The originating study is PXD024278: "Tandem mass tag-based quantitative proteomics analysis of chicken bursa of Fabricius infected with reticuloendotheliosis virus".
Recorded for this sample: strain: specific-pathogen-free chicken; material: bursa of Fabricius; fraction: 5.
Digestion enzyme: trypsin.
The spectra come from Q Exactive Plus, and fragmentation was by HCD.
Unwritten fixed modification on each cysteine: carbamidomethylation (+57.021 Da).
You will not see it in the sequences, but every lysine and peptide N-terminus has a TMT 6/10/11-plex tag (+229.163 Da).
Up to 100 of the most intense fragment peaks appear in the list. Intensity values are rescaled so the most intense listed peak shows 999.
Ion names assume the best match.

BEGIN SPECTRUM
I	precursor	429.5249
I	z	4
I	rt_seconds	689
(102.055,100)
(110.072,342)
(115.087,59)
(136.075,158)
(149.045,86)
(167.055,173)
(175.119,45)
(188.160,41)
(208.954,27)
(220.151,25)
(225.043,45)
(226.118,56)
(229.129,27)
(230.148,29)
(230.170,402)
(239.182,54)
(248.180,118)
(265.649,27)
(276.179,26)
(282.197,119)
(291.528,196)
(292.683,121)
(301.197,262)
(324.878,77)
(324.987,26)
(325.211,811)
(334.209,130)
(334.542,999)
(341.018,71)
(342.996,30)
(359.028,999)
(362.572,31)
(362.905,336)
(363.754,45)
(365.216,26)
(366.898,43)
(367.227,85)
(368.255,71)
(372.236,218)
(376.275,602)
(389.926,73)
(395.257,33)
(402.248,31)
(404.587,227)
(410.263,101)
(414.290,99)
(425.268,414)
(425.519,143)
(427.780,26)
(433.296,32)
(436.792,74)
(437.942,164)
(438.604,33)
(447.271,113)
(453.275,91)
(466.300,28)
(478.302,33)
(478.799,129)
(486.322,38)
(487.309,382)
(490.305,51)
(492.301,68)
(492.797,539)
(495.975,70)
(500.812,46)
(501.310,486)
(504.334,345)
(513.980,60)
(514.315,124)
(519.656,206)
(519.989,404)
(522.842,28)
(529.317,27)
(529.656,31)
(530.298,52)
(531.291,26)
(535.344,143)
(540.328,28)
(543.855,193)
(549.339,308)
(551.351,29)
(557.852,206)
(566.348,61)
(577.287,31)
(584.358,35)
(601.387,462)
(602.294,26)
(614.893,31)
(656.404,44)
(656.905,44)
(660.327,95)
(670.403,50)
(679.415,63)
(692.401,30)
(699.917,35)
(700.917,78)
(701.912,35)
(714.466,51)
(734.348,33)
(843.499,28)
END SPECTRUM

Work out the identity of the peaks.
  334.542 b4^3
  376.275 y1
  492.797 b4-NH3^2
  501.310 b4^2
  601.387 y3
  425.268 p-NH3^4
  230.170 intact tag
  487.309 y2-NH3
  504.334 y2
  549.339 b5-NH3^2
  301.197 y3^2
  404.587 b6^3
  372.236 b5^3
  557.852 b5^2
  291.528 b3^3
  425.519 p-NH3^4 isotope
  292.683 y3-NH3^2
  447.271 b7^3
  102.055 imm. E
  436.792 b3^2
  492.301 b4-H2O^2
  226.118 internal PQ
  714.466 y4
  670.403 b7^2
  363.754 b2-NH3^2
  656.905 y7-NH3^2
  656.404 y7-H2O^2
  486.322 y2-H2O
  584.358 y3-NH3
  427.780 b3-H2O^2

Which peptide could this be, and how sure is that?
RKEELPQK
Estimated confidence: 95%

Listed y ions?
y1, y2, y3 and y4.